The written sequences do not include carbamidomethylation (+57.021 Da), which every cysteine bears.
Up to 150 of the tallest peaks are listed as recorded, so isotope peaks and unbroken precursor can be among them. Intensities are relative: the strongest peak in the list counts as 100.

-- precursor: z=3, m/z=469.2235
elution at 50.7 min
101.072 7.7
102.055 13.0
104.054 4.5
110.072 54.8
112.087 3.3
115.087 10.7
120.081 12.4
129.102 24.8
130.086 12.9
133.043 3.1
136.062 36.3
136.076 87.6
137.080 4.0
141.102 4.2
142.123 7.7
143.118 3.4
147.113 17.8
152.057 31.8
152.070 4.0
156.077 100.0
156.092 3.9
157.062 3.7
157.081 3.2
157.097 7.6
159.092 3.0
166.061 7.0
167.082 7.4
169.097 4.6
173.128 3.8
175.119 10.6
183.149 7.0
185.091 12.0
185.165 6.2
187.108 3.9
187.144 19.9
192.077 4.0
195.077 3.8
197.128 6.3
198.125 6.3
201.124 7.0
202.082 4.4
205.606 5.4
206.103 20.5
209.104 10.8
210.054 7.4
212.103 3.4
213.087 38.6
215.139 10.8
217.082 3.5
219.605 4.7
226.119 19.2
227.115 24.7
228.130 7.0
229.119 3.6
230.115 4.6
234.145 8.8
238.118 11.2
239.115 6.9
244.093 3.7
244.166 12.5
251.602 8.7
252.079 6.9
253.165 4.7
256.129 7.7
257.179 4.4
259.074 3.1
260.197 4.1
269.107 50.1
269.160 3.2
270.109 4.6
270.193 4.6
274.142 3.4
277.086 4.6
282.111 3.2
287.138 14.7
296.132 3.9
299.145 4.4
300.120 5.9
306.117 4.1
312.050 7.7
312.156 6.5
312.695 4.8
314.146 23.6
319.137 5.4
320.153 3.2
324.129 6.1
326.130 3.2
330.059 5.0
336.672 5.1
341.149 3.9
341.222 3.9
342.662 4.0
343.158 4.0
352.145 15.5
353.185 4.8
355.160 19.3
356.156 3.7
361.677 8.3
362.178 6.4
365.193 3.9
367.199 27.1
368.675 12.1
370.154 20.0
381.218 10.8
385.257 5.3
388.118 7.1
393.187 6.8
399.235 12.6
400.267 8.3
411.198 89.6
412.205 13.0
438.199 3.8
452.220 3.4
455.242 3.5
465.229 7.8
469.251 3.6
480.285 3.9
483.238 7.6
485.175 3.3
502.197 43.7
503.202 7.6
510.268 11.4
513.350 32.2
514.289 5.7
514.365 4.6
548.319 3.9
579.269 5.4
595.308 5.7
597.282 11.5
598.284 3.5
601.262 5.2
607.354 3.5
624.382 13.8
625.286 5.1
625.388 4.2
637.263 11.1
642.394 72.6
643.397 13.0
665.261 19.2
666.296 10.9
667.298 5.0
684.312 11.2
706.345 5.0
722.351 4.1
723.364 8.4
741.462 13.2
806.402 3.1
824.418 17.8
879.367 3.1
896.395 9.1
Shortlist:
* MHTINSPDVPSAH: very high
Chemical formula: C59H92N18O20S
Calculated monoisotopic mass: 1404.6456 Da
Precursor error: +2.2 ppm
Cleavages seen: 10 of 12
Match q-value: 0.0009
Organism: Caenorhabditis elegans
Measured neutral mass: 1404.649 Da
Cleavage: one end was not made by the enzyme
Order not shown by the fragments: M1-H2, P7-D8
Annotation: 104.05 (Imm-M), 110.07 (Imm-H), 156.08 (y1), 157.08 (y1 13C), 206.10 (y4²⁺), 209.10 (y2-H2O), 227.12 (y2), 238.12 (int PSA-H2O), 256.13 (int PSA), 269.11 (b2), 270.11 (b2 13C), 282.11 (int SPD-H2O), 296.13 (y3-H2O), 299.15 (b5²⁺), 300.12 (int SPD), 312.16 (int PDV), 314.15 (y3), 342.66 (b6²⁺), 352.15 (b3-H2O), 361.68 (y7²⁺), 362.18 (y7²⁺ 13C), 370.15 (b3), 393.19 (y4-H2O), 411.20 (y4), 412.21 (y4 13C), 455.24 (a4), 465.23 (b4-H2O), 483.24 (b4), 510.27 (y5), 579.27 (b5-H2O), 597.28 (b5), 598.28 (b5 13C), 684.31 (b6), 722.35 (y7), 879.37 (b8-NH3), 896.40 (b8)

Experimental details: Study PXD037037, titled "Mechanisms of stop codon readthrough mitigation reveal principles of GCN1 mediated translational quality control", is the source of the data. The study's record names Caenorhabditis elegans and Homo sapiens. The proteins were cleaved with trypsin. Acquisition details: instrument Q Exactive HF, fragmentation HCD.